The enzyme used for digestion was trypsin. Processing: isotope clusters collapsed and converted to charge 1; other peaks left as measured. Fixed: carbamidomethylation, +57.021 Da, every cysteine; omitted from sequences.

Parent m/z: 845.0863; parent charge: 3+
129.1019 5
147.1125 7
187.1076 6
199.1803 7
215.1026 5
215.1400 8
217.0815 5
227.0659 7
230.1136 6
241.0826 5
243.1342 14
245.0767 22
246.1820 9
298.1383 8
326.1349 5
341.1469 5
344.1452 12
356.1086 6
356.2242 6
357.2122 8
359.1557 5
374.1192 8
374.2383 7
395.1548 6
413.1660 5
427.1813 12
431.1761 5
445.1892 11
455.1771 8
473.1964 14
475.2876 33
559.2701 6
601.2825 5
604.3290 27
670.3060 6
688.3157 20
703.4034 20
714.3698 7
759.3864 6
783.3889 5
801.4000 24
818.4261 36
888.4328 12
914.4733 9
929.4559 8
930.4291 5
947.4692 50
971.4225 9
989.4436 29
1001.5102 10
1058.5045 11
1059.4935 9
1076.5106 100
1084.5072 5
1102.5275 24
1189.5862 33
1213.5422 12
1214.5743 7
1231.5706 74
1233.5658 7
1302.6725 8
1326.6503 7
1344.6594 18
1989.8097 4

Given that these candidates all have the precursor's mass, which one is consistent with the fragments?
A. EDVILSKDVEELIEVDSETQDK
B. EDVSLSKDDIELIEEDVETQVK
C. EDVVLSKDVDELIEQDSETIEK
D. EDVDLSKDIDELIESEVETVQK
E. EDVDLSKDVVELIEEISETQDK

Candidate B. Matched b and y ions stand at 3 for A, 19 for B, 3 for C, 7 for D and 3 for E.

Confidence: 99%
Peak identities: 147.1125 is y1, 246.1820 is y2, 374.2383 is y3, 475.2876 is y4, 604.3290 is y5, 703.4034 is y6, 818.4261 is y7, 947.4692 is y8, 1076.5106 is y9, 1189.5862 is y10, 1302.6725 is y11, 245.0767 is b2, 344.1452 is b3, 431.1761 is b4, 759.3864 is b7, 989.4436 is b9, 1102.5275 is b10, 1231.5706 is b11, 1344.6594 is b12, 129.1019 is y1-H2O, 357.2122 is y3-NH3, 801.4000 is y7-NH3, 929.4559 is y8-H2O, 1058.5045 is y9-H2O, 1059.4935 is y9-NH3, 227.0659 is b2-H2O, 326.1349 is b3-H2O, 413.1660 is b4-H2O, 971.4225 is b9-H2O, 1084.5072 is b10-H2O, 1326.6503 is b12-H2O, 217.0815 is a2, 187.1076 is internal VS, 215.1026 is internal DV, 215.1400 is internal IE-CO, 230.1136 is internal TQ, 243.1342 is internal IE, 356.1086 is internal EED-H2O, 359.1557 is internal KDD, 374.1192 is internal EED, 445.1892 is internal DVET